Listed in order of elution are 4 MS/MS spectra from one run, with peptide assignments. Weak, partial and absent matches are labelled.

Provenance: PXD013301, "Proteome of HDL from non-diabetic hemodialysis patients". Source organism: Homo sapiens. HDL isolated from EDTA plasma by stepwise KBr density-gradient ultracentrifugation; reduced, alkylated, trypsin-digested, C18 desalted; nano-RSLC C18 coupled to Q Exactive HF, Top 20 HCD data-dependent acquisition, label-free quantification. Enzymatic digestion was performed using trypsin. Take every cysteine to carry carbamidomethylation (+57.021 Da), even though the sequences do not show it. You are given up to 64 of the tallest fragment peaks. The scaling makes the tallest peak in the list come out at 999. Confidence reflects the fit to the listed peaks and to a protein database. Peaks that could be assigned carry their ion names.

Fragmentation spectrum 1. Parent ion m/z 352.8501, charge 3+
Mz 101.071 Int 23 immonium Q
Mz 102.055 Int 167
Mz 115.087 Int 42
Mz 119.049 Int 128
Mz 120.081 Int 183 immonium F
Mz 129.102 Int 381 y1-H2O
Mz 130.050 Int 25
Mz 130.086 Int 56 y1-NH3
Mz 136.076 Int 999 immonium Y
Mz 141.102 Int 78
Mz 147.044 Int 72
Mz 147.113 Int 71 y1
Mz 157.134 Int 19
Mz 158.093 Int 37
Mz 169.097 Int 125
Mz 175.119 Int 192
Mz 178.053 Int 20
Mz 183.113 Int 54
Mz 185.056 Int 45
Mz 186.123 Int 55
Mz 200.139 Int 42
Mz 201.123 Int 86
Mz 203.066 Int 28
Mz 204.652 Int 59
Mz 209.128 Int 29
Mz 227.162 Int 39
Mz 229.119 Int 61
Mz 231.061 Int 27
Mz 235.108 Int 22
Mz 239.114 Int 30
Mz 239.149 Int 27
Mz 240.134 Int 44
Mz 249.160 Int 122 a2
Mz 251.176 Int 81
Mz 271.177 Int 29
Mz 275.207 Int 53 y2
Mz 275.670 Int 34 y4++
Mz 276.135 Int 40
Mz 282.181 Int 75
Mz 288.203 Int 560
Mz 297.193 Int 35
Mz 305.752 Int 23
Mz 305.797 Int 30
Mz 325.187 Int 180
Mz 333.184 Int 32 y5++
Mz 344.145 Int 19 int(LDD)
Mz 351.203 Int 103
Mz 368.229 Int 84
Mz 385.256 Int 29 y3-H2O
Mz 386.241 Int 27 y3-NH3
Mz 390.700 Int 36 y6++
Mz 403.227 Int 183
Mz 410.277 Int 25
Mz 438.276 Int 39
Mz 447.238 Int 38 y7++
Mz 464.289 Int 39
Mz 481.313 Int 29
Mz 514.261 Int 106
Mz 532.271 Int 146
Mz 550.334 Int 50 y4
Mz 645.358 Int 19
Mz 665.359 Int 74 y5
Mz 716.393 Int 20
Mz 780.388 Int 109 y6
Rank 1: YLDDFQKK (confidence 95%)
Cleavages seen: 6 of 7; Protein: Apolipoprotein A-I (APOA1, P02647)

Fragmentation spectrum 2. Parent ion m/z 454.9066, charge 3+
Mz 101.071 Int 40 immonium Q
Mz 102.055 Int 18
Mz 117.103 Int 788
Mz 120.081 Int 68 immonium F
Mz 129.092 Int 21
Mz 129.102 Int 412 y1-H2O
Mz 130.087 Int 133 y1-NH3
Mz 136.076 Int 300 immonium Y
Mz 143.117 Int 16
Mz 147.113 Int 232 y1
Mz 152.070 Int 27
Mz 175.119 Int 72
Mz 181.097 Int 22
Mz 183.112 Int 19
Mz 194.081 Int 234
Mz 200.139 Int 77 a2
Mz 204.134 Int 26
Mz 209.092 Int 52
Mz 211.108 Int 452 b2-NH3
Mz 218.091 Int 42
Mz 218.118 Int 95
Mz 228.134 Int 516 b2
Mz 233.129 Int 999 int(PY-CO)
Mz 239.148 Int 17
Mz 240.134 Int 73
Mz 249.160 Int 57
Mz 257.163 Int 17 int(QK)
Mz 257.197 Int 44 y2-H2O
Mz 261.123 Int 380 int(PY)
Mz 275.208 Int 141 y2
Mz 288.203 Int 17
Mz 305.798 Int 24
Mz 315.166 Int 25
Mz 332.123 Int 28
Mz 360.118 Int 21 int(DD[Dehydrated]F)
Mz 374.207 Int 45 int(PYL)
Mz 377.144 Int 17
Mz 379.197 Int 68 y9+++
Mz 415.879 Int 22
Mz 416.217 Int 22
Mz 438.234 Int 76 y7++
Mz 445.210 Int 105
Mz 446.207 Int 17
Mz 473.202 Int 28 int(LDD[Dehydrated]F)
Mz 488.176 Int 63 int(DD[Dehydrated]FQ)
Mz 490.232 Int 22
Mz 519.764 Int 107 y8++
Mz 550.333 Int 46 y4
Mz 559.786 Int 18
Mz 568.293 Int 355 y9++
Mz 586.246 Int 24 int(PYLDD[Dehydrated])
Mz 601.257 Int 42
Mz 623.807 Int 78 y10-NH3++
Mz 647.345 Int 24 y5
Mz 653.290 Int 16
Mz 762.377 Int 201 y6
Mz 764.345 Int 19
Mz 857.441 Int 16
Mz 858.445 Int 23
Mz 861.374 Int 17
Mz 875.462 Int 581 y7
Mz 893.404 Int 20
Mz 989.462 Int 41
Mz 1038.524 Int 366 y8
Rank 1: VQPYLDD[Dehydrated]FQKK (confidence 65%); alternatively VQPYLD[Dehydrated]DFQKK (confidence 25%)
The peaks do not settle the modification site.
Protein: Apolipoprotein A-I (APOA1, P02647)

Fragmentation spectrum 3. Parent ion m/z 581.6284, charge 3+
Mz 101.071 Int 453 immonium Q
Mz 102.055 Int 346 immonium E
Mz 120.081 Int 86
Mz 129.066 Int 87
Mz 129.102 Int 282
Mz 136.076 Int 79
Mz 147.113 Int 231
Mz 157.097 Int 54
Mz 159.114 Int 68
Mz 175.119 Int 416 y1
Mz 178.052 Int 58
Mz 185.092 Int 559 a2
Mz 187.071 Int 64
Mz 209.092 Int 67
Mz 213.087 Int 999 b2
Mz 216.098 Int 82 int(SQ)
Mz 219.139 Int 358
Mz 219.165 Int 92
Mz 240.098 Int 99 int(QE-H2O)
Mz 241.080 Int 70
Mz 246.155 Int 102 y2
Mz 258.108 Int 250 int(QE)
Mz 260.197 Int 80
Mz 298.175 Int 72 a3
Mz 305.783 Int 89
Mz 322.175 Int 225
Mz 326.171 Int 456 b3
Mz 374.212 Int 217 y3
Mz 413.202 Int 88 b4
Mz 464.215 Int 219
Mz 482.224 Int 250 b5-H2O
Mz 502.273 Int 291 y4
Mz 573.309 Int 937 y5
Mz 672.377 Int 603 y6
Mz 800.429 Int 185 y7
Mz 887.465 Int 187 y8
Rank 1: [Delta:H(2)C(2)]-DALSSVQESQVAQQAR (confidence 90%)
Cleavages seen: 11 of 15; Protein: Apolipoprotein C-III (APOC3, P02656)

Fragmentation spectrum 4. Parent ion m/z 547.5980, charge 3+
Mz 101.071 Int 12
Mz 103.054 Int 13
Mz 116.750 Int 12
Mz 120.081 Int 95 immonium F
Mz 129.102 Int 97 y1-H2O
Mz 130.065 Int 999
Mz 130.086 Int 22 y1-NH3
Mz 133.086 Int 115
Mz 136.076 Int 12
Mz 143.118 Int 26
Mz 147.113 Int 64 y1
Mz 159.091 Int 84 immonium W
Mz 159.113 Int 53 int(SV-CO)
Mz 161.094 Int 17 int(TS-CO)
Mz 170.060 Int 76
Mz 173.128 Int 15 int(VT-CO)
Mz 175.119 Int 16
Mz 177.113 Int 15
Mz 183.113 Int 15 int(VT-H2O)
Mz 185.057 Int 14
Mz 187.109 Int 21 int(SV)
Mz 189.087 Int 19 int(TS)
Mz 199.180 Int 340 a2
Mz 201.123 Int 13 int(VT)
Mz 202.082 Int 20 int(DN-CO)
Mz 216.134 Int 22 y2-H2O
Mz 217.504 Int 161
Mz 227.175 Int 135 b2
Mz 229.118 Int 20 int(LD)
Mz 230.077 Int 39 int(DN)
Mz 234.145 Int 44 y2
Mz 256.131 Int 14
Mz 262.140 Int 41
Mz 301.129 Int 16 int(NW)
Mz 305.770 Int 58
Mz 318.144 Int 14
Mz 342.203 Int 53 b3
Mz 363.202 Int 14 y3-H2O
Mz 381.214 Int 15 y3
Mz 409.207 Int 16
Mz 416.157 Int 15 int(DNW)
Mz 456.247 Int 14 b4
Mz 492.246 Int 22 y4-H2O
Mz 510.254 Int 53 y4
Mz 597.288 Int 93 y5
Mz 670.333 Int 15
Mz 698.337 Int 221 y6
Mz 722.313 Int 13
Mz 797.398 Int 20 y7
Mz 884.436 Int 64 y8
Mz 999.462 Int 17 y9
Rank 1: LLDNWDSVTST[Formyl]FSK (confidence 80%); alternatively LLDNWDSVTSTFS[Formyl]K (confidence 5%); alternatively something else (confidence 15%)
The peaks do not settle the modification site.
Protein: Apolipoprotein A-I (APOA1, P02647)